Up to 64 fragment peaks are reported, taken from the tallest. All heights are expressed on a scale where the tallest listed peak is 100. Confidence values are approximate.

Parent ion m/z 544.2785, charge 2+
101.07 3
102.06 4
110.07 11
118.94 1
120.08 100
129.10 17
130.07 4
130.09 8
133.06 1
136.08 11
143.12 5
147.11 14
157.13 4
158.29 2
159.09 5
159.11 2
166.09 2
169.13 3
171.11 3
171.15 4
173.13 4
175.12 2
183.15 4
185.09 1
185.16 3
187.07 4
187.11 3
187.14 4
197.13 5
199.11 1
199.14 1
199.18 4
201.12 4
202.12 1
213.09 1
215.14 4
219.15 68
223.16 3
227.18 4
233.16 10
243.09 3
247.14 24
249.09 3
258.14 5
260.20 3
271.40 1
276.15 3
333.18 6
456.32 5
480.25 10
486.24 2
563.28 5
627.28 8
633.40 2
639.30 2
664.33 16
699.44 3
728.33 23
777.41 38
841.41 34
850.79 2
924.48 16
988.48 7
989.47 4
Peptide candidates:
* VFLTM(ox)FGEK | high
Mods: oxidation on M5 | Elemental formula: C51H78N10O14S | Explained intensity: 75% | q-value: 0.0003 | Observed mass: 1086.542 Da | Order taken from the database: none
Fragment assignments:
101.07 3 unassigned
102.06 4 immonium E
110.07 11 unassigned
118.94 1 unassigned
120.08 100 immonium F
129.10 17 y1-18
130.07 4 unassigned
130.09 8 y1-17
133.06 1 unassigned
136.08 11 unassigned
143.12 5 unassigned
147.11 14 y1
157.13 4 unassigned
158.29 2 unassigned
159.09 5 unassigned
159.11 2 unassigned
166.09 2 unassigned
169.13 3 unassigned
171.11 3 unassigned
171.15 4 unassigned
173.13 4 unassigned
175.12 2 unassigned
183.15 4 unassigned
185.09 1 unassigned
185.16 3 unassigned
187.07 4 internal GE
187.11 3 unassigned
187.14 4 internal LT-28
197.13 5 internal LT-18
199.11 1 unassigned
199.14 1 unassigned
199.18 4 unassigned
201.12 4 unassigned
202.12 1 unassigned
213.09 1 unassigned
215.14 4 internal LT
219.15 68 a2
223.16 3 unassigned
227.18 4 unassigned
233.16 10 unassigned
243.09 3 unassigned
247.14 24 b2
249.09 3 internal TM(ox)
258.14 5 y2-18
260.20 3 unassigned
271.40 1 unassigned
276.15 3 y2
333.18 6 y3
456.32 5 unassigned
480.25 10 y4
486.24 2 unassigned
563.28 5 unassigned
627.28 8 y5
633.40 2 unassigned
639.30 2 unassigned
664.33 16 y6-64
699.44 3 unassigned
728.33 23 y6
777.41 38 y7-64
841.41 34 y7
850.79 2 unassigned
924.48 16 y8-64
988.48 7 y8
989.47 4 unassigned

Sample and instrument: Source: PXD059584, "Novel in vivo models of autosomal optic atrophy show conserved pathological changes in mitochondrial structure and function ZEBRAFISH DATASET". Taxonomy: Danio rerio. Sample details: material: larval heads. The sample was digested using trypsin. Instrument of acquisition: Q Exactive. Note that fragments of known charge are reported as if singly charged.